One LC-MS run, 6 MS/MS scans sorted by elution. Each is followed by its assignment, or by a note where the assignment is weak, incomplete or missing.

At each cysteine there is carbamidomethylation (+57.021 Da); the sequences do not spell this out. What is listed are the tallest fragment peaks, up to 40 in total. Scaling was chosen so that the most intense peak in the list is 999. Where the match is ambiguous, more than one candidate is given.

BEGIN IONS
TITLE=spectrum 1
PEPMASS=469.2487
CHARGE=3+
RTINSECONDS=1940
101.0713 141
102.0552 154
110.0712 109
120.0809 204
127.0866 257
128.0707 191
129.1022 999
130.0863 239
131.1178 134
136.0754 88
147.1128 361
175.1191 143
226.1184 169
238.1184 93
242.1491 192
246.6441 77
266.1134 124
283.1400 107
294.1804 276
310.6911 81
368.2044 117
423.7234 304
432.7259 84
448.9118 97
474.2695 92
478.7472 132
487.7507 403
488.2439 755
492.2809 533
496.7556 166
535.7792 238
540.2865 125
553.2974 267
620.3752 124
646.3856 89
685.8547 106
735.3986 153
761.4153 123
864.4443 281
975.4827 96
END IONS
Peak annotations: y1 (147.11) | y2 (294.18) | y4 (492.28) | y4^2 (246.64) | y5 (620.38) | y5^2 (310.69) | y6 (735.40) | y6^2 (368.20) | y7 (864.44) | y7^2 (432.73) | y8^2 (496.76) | y9^2 (553.30) | y1-H2O (129.10) | y1-NH3 (130.09) | y4-H2O (474.27) | y7-H2O^2 (423.72) | y8-NH3 (975.48) | y8-H2O^2 (487.75) | y8-NH3^2 (488.24) | b2-H2O (283.14) | int. LQ (242.15) | imm. Q (101.07) | imm. E (102.06) | imm. F (120.08)
Likeliest peptide: (+43.01)-EKLQEDKPTFK (confidence 99%)

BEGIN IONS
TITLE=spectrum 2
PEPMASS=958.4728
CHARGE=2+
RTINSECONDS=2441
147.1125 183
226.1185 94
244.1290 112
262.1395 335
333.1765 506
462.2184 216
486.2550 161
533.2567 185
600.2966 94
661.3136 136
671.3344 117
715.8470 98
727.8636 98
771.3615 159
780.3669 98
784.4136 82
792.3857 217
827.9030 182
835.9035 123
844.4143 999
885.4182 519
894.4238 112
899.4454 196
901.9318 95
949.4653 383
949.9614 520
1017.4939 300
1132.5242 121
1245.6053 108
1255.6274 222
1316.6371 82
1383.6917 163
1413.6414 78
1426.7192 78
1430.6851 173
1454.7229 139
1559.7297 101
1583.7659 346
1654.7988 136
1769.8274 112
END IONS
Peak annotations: y1 (147.11) | y2 (262.14) | y3 (333.18) | y4 (462.22) | y5 (533.26) | y6 (661.31) | y9 (1017.49) | y10 (1132.52) | y11 (1245.61) | y12 (1316.64) | y13 (1430.69) | y13^2 (715.85) | y14 (1559.73) | y14^2 (780.37) | y15^2 (844.41) | y16^2 (901.93) | b4 (486.26) | b5 (600.30) | b6 (671.33) | b7 (784.41) | b8 (899.45) | b11 (1255.63) | b12 (1383.69) | b13 (1454.72) | b13^2 (727.86) | b14 (1583.77) | b14^2 (792.39) | b15 (1654.80) | b15^2 (827.90) | b16 (1769.83) | b16^2 (885.42) | y2-H2O (244.13) | y14-H2O^2 (771.36) | y15-NH3^2 (835.90) | a13 (1426.72) | precursor-H2O^2 (949.47) | precursor-NH3^2 (949.96)
Likeliest peptide: LDKENALDRAEQAEADK (confidence 50%); alternatively LDKENAIDRAEQAEADK (confidence 50%)
Mass alone cannot separate the I and L versions.

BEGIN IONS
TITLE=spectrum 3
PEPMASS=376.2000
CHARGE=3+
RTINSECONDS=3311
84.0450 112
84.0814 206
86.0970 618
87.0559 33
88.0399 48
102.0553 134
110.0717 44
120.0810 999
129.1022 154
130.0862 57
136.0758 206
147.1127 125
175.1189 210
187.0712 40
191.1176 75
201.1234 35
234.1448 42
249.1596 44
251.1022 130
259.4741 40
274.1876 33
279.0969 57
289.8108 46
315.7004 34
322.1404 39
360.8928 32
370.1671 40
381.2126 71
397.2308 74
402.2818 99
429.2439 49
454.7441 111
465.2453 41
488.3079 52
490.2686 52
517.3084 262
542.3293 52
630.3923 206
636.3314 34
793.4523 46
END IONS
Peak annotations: y1 (175.12) | y2 (274.19) | y3 (402.28) | y4 (517.31) | y5 (630.39) | y5^2 (315.70) | y6 (793.45) | y6^2 (397.23) | y7^2 (454.74) | y8^2 (490.27) | a2 (191.12) | int. AN(+0.98) (187.07) | int. N(+0.98)Y-CO (251.10) | int. N(+0.98)Y (279.10) | imm. K-NH3 (84.08) | imm. L/I (86.10) | imm. D (88.04) | imm. F (120.08) | imm. Y (136.08)
Likeliest peptide: FAN(+0.98)YIDKVR (confidence 99%)

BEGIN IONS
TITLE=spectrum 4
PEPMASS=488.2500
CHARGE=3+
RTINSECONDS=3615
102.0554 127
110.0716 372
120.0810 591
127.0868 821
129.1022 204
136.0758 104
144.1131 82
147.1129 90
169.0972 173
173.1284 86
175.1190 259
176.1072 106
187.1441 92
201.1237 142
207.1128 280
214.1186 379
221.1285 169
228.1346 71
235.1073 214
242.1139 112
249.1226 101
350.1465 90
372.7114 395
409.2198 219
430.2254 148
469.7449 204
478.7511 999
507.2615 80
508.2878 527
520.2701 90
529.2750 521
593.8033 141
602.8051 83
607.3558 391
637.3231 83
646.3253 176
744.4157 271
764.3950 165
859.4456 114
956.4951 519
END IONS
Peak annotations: y1 (175.12) | y3 (409.22) | y4 (508.29) | y5 (607.36) | y6 (744.42) | y6^2 (372.71) | y7 (859.45) | y7^2 (430.23) | y8 (956.50) | y8^2 (478.75) | y9^2 (529.28) | y10^2 (602.81) | y11^2 (646.33) | b4 (507.26) | y8-H2O^2 (469.74) | y9-H2O^2 (520.27) | y10-H2O^2 (593.80) | y11-H2O^2 (637.32) | b2-NH3 (242.11) | a1 (144.11) | int. SF-CO (207.11) | int. FT-CO (221.13) | int. SF (235.11) | int. FT (249.12) | int. PDH (350.15) | imm. H (110.07) | imm. F (120.08) | imm. Y (136.08)
Likeliest peptide: (+43.01)-KSFTPDHVVYAR (confidence 99%)

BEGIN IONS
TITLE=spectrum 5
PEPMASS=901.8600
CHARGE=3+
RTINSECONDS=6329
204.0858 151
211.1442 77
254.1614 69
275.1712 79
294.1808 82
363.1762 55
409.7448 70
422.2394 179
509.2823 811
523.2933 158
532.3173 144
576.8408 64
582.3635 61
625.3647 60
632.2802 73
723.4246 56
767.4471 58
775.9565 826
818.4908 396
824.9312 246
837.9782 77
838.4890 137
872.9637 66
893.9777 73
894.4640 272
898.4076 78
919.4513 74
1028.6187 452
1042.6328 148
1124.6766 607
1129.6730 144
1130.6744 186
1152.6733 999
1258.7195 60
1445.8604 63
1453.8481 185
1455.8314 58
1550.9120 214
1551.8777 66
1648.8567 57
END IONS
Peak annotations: y2 (275.17) | y4 (509.28) | y7 (818.49) | y7^2 (409.74) | y9 (1028.62) | y10 (1129.67) | y13 (1453.85) | y14 (1550.91) | y14^2 (775.96) | b5 (582.36) | b11 (1152.67) | b11^2 (576.84) | b12^2 (625.36) | b14 (1445.86) | b14^2 (723.42) | b16^2 (837.98) | y14-NH3^2 (767.45) | b10-H2O^2 (532.32) | a11 (1124.68) | int. PI (211.14) | int. RP (254.16) | int. PPV (294.18) | int. PHQ (363.18) | int. PPVQ (422.24) | y10+i (1130.67)
Likeliest peptide: SKRPIPISTTAPPVQTPLPVIPHQK with an M+1 precursor (confidence 90%)

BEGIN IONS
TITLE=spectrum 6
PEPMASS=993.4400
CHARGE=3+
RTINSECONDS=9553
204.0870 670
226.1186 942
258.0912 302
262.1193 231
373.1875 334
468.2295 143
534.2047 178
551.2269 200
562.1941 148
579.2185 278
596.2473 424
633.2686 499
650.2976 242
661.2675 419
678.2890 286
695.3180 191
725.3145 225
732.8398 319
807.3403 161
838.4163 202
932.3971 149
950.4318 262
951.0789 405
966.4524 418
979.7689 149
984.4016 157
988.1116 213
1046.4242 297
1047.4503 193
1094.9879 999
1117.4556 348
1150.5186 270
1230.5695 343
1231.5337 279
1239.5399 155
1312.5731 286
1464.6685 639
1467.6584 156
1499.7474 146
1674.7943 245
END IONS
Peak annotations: y7 (932.40) | y9 (1117.46) | y10 (1230.57) | y12 (1464.67) | y12^2 (732.84) | y14 (1674.79) | y18^2 (1094.99) | y21^2 (1312.57) | b3 (226.12) | b6 (661.27) | b9 (1046.42) | b17^2 (966.45) | y19-NH3^2 (1150.52) | b22-H2O^2 (1231.53) | int. PC (258.09) | int. NF (262.12) | int. PQF (373.19) | int. PCPL (468.23) | int. PCPCPL (725.31)
Likeliest peptide: GAPQFCQPCPCPLPHLANFAESCYR with an M+1 precursor (confidence 90%)

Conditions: Derived from Homo sapiens. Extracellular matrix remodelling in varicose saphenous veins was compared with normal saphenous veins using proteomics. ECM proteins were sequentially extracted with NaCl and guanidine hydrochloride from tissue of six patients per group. The sample: material: saphenous vein tissue; clinical group: normal saphenous vein; extract: 4 M guanidine hydrochloride extract. enzyme=trypsin. Tandem mass spectra were obtained by HCD.